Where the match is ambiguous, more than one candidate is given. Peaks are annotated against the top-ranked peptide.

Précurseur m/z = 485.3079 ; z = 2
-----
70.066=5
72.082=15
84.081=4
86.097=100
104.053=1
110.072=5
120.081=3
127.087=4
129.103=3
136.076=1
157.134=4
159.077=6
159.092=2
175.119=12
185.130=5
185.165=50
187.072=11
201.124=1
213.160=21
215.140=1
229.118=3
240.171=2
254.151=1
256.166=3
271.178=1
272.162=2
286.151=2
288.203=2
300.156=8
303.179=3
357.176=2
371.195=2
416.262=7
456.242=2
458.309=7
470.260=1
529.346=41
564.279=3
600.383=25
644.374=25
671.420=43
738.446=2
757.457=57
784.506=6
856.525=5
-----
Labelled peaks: 175.12 [y1 +R]; 288.20 [y2 +I]; 458.31 [y4 +GI]; 529.35 [y5 +A]; 644.37 [y6 +D]; 757.46 [y7 +L]; 856.53 [y8 +V]; 213.16 [b2 +LV]; 271.18 [y2-NH3]; 185.17 [a2]; 159.08 [int. DA-CO]; 187.07 [int. DA]; 201.12 [int. LD-CO]; 229.12 [int. LD]; 300.16 [int. LDA]; 357.18 [int. LDAG]; 72.08 [imm. V]; 86.10 [imm. L/I]
Potential peptides: {"LVLDAGIIR": "very high, 99%"}
PTMs: none; Chemical formula: C44H80N12O12; Backbone bonds with an ion: 7 of 8; Neutral mass: 968.601 Da

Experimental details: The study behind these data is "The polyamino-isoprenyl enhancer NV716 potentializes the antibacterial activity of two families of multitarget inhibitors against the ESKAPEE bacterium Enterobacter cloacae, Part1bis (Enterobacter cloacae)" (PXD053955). Sampled organism(s): Enterobacter cloacae. Sample details: strain: ATCC 23355; material: cell lysate; extract: streptavidin enrichment of click-labelled proteins. The peptides result from digestion with trypsin. The spectra were recorded on Q Exactive Plus. Fragments with a clear isotope pattern were recalculated as singly charged ions.